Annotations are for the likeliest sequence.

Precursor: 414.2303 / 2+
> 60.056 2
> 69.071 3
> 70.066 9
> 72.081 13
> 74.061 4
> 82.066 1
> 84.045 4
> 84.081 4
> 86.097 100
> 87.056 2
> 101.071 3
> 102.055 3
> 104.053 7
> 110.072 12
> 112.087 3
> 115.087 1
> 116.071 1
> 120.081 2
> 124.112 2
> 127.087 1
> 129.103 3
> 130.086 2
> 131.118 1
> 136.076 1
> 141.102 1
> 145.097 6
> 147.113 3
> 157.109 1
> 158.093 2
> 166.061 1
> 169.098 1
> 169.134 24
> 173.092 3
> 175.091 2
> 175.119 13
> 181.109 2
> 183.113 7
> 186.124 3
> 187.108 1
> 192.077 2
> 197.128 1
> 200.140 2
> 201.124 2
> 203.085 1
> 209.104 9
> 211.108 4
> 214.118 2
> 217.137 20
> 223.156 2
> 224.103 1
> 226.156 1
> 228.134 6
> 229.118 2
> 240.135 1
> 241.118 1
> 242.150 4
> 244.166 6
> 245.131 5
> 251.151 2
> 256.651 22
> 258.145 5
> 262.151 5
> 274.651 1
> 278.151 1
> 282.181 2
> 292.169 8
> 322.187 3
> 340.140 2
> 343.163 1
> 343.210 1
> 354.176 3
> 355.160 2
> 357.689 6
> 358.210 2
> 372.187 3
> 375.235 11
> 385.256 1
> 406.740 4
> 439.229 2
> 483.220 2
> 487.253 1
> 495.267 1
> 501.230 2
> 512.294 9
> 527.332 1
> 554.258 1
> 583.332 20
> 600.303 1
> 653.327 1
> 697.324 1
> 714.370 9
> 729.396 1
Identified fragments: 175.12: y1 +R | 262.15: y2 +S | 375.24: y3 +L | 512.29: y4 +H | 256.65: y4²⁺ | 583.33: y5 +A | 292.17: y5²⁺ | 714.37: y6 +M | 357.69: y6²⁺ | 245.13: b2 +IM | 157.11: y1-H2O | 158.09: y1-NH3 | 358.21: y3-NH3 | 495.27: y4-NH3 | 217.14: a2 | 175.09: int(MA-CO) | 181.11: int(AH-CO) | 183.11: int(LS-H2O) | 201.12: int(LS) | 203.09: int(MA) | 209.10: int(AH) | 223.16: int(HL-CO) | 251.15: int(HL) | 322.19: int(AHL) | 86.10: imm. L/I | 104.05: imm. M | 110.07: imm. H | 112.09: imm. R-NH3
Candidates, best first:
#1 IMAHLSR [0.99]
Modified residues: none
Precursor error: -2.8 ppm
Bonds covered: 6 of 6
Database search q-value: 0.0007
Residues the ladder does not order: none

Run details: The enzyme used for digestion was trypsin. Fragmentation | HCD.